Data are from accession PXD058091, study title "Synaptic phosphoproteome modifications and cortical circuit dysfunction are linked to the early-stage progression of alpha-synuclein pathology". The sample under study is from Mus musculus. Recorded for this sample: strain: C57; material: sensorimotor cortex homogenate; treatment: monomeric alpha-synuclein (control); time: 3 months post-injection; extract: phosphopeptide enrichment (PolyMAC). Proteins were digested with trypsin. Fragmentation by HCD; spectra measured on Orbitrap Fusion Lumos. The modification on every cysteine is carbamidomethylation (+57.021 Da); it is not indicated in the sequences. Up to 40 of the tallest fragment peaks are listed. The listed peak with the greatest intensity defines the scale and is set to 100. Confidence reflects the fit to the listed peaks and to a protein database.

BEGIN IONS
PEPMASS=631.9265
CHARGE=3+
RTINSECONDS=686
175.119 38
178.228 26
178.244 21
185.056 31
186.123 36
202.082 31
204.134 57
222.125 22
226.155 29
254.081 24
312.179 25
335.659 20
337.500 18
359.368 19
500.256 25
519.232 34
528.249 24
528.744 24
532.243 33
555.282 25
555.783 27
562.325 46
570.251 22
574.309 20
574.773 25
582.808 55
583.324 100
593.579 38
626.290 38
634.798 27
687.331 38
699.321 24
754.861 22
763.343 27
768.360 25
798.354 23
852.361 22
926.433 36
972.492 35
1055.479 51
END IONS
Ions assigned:
| m/z | ion |
|---|---|
| 204.134 | y2 |
| 1055.479 | y10 |
| 626.290 | y12-NH3^2+ |
| 186.123 | y2-H2O |
| 926.433 | y9 |
| 519.232 | y10-H2O^2+ |
| 202.082 | b2 |
| 185.056 | b2-NH3 |
| 634.798 | y12^2+ |
| 763.343 | y14^2+ |
| 768.360 | y7 |
| 528.249 | y10^2+ |
| 699.321 | y13^2+ |
Proposed sequence: SNS[Phospho]QENVEASHPSQDGK
Probability: 90%
Alternatives: S[Phospho]NSQENVEASHPSQDGK (5%)
Localization is not certain.
Formula: C71H113N24O35P
Calculated monoisotopic mass: 1892.7538 Da
Error: +2.1 ppm
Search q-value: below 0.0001
Observed mass: 1892.758 Da
Residues the ladder does not order: S1-N2, N6-V7, A9-S10, H11-D15, G16-K17